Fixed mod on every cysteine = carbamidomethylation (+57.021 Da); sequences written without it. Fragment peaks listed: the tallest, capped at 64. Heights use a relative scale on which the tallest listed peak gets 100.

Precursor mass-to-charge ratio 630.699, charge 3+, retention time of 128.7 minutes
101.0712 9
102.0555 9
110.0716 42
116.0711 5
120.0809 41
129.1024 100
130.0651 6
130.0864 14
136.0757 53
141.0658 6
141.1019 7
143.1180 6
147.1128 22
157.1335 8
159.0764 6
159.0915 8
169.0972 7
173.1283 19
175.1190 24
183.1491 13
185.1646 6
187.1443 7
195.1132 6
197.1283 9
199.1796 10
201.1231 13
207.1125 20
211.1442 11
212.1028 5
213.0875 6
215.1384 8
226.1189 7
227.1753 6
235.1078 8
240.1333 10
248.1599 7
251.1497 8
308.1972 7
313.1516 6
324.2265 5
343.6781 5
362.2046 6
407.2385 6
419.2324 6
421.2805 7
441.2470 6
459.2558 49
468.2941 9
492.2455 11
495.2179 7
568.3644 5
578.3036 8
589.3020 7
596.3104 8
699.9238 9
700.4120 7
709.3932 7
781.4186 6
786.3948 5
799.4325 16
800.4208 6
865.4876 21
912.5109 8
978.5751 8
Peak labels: 102.0555: Imm-E | 110.0716: Imm-H | 116.0711: y2-NH3++ | 120.0809: Imm-F | 129.1024: y1-H2O+ | 130.0864: y1-NH3+ | 147.1128: y1+ | 183.1491: PL-CO internal | 195.1132: PP internal | 199.1796: LL-CO internal | 207.1125: a2+ | 211.1442: PL internal | 212.1028: PN internal | 227.1753: LL internal | 235.1078: b2+ | 248.1599: y2+ | 251.1497: LH internal | 308.1972: PPL internal | 313.1516: PNT internal | 324.2265: PLL internal | 343.6781: b6++ | 362.2046: y3+ | 407.2385: GVLH internal | 421.2805: PPLL internal | 441.2470: y4-H2O+ | 459.2558: y4+ | 492.2455: b4+ | 578.3036: y5-H2O+ | 589.3020: b5+ | 596.3104: y5+ | 699.9238: y13++ | 709.3932: y6+ | 781.4186: b7-H2O+ | 799.4325: b7+ | 865.4876: y8+ | 912.5109: b8+ | 978.5751: y9+
Candidates, best first:
1) SFKEPPLLLGVLHPNTK, firm, 99%
Modified residues: none
Cleavages seen: 13 of 16
Order not shown by the fragments: S1-F2, K3-E4, G10-V11

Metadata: Taxon: Homo sapiens. The sample: material: primary fibroblasts; treatment: interleukin 1-beta; extract: cytoplasmic fraction; method: Q Exactive, data-dependent, label-free. Dissociation method: HCD.